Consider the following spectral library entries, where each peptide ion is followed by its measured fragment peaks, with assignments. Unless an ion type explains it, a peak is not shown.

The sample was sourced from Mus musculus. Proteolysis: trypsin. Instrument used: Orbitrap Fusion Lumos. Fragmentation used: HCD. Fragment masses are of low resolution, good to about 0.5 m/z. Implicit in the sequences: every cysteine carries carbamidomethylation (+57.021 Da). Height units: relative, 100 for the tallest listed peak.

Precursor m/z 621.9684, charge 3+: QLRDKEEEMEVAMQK
#1 [104.1]=13 = imm. M
#2 [129.1]=39 = y1-H2O
#3 [147.1]=48 = y1
#4 [257.1]=13 = y2-H2O or b4 2+
#5 [258.1]=20 = y2-NH3
#6 [389.2]=13 = y3-NH3
#7 [406.2]=15 = y3
#8 [450.5]=12 = b7 2+
#9 [477.3]=24 = y4
#10 [576.3]=25 = y5
#11 [577.3]=11 = y5 M+1
#12 [580.4]=13 = b9 2+
#13 [616.3]=100 = precursor-H2O 3+
#14 [644.9]=20 = b10 2+
#15 [694.3]=12 = b11 2+
#16 [705.3]=26 = y6
#17 [729.8]=24 = b12 2+
#18 [836.4]=20 = y7
#19 [859.6]=14 = b14 2+ or y14-H2O 2+
Match confidence: 98%

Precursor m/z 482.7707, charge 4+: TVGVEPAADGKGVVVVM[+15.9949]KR
#1 [157.1]=23 = y1-H2O
#2 [173.1]=93 = a2
#3 [175.2]=10 = y1
#4 [183.1]=6 = b2-H2O
#5 [201.1]=24 = b2
#6 [258.2]=6 = b3
#7 [286.2]=5 = y2-NH3
#8 [303.2]=5 = y2
#9 [374.5]=9 = y6 2+
#10 [452.4]=5 = y8 2+
#11 [544.8]=6 = y10 2+
#12 [549.3]=13 = y4
#13 [602.5]=10 = y11 2+
#14 [638.0]=20 = y12 2+
#15 [648.4]=12 = y5
#16 [649.4]=5 = y5 M+1
#17 [673.5]=22 = y13 2+
#18 [722.0]=100 = y14 2+
#19 [747.4]=8 = y6
#20 [777.6]=16 = y15-H2O 2+
#21 [786.6]=19 = y15 2+
#22 [903.5]=9 = y8
Match confidence: 99%

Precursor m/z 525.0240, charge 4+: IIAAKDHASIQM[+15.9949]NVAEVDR
#1 [175.2]=16 = y1
#2 [199.2]=27 = a2
#3 [227.2]=19 = b2
#4 [383.8]=15 = b11 3+
#5 [389.3]=15 = y3
#6 [518.3]=24 = y4
#7 [574.9]=18 = b11 2+
#8 [589.3]=100 = y5
#9 [590.3]=32 = y5 M+1
#10 [648.7]=21 = b12 2+
#11 [688.3]=12 = y6
#12 [705.6]=25 = b13 2+
#13 [802.4]=7 = y7
Match confidence: 99%

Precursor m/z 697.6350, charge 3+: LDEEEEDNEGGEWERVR
#1 [159.2]=11 = imm. W
#2 [175.2]=11 = y1
#3 [201.1]=31 = a2
#4 [229.1]=31 = b2
#5 [616.5]=58 = y10 2+
#6 [674.1]=42 = y11 2+ or b12 2+
#7 [738.4]=49 = y12 2+
#8 [803.0]=100 = y13 2+
#9 [867.3]=47 = y14 2+
#10 [932.1]=62 = y15 2+
#11 [989.6]=26 = y16 2+
Match confidence: 99%